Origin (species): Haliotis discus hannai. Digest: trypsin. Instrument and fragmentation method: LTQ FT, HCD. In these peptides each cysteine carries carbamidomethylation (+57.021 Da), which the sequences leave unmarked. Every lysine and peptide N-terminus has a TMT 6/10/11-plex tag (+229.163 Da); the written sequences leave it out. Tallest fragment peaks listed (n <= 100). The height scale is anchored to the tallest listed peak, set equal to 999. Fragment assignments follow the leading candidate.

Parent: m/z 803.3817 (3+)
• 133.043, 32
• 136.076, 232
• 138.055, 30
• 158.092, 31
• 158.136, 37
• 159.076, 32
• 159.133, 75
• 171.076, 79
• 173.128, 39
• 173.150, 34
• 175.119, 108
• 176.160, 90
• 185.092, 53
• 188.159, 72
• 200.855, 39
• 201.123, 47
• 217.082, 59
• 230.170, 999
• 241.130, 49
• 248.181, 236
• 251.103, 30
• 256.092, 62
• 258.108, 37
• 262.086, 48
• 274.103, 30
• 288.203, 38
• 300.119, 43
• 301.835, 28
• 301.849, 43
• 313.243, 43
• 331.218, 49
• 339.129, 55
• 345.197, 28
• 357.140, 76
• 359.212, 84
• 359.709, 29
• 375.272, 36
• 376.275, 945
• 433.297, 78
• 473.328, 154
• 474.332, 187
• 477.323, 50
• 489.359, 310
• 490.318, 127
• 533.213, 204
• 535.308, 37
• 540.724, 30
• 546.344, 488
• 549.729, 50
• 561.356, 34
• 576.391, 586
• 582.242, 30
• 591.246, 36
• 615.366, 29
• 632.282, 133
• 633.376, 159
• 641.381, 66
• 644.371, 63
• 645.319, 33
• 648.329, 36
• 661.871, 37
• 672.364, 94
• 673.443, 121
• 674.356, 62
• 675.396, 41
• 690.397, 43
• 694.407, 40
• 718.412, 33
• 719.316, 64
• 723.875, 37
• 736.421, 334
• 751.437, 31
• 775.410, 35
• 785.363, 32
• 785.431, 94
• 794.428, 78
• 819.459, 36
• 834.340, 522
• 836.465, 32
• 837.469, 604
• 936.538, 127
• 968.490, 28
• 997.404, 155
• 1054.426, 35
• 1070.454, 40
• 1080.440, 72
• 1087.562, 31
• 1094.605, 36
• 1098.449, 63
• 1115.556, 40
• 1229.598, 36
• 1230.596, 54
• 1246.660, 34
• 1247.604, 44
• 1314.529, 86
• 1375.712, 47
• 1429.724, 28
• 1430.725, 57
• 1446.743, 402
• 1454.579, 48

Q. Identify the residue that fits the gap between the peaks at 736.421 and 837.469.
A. Subtraction gives 101.048, which matches the residue mass of threonine (T) (101.048).

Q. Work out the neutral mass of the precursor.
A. That works out to 2407.123 Da: (m/z − 1.00728) × 3.

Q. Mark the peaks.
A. y1 at 376.275, y2 at 489.359, y3 at 576.391, y4 at 736.421, y5 at 837.469, y6 at 936.538, y8 at 1094.605, b4 at 719.316, b6 at 997.404, b7 at 1098.449, b9 at 1314.529, y4-H2O at 718.412, y4-H2O^2+ at 359.709, y5-H2O at 819.459, b7-H2O at 1080.440, b11-H2O at 1454.579, int. TDG-H2O at 256.092, int. TDG at 274.103, immonium C(cam) at 133.043, immonium Y at 136.076, intact tag at 230.170

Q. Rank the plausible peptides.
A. CDVN(+0.98)N(+0.98)YTTDGTVTCSLK [very likely, 95%]

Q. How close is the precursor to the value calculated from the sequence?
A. Calculated m/z 803.3836 implies an error of -2.3 ppm.

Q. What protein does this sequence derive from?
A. Acetylcholine binding protein 1 (B5KGU8), residues 142 to 158.